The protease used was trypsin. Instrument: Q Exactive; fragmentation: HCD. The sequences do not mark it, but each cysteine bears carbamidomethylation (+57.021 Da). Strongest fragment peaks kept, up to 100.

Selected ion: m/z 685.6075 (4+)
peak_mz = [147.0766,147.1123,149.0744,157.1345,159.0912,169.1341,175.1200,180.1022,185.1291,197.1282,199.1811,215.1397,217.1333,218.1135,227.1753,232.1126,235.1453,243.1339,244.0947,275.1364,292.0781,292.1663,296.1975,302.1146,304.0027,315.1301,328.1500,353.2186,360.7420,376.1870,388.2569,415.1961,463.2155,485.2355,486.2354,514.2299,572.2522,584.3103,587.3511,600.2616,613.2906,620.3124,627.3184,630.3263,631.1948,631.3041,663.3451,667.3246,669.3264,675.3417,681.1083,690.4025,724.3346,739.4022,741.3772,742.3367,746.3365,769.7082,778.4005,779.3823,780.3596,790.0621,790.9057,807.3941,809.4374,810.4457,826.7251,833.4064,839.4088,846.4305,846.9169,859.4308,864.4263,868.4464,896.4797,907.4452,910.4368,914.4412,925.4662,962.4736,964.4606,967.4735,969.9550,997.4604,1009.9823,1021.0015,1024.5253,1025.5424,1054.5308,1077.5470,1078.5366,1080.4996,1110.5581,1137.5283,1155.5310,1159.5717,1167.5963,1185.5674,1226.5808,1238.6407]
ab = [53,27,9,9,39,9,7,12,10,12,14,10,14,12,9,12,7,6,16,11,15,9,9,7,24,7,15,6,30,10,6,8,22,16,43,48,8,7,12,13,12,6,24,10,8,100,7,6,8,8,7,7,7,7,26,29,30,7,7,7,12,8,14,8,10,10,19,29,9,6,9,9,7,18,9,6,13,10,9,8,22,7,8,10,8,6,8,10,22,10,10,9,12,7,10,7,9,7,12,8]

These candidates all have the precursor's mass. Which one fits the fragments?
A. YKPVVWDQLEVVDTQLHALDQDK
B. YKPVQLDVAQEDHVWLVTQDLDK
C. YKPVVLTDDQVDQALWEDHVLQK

The answer is YKPVVLTDDQVDQALWEDHVLQK, option C. b and y ions with a match: 4 for A, 2 for B and 13 for C.

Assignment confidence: 99%
Annotated peaks:
y1: 147.1123
imm. W: 159.0912
b2-NH3: 275.1364
b2: 292.1663
y3: 388.2569
y9²⁺: 584.3103
b5: 587.3511
y11-NH3²⁺: 675.3417
p-H2O⁴⁺: 681.1083
y6: 739.4022
y12²⁺: 741.3772
b14-NH3²⁺: 778.4005
y13²⁺: 790.9057
y14-NH3²⁺: 846.4305
y7: 868.4464
y16²⁺: 969.9550
y8: 1054.5308
y9: 1167.5963
y10: 1238.6407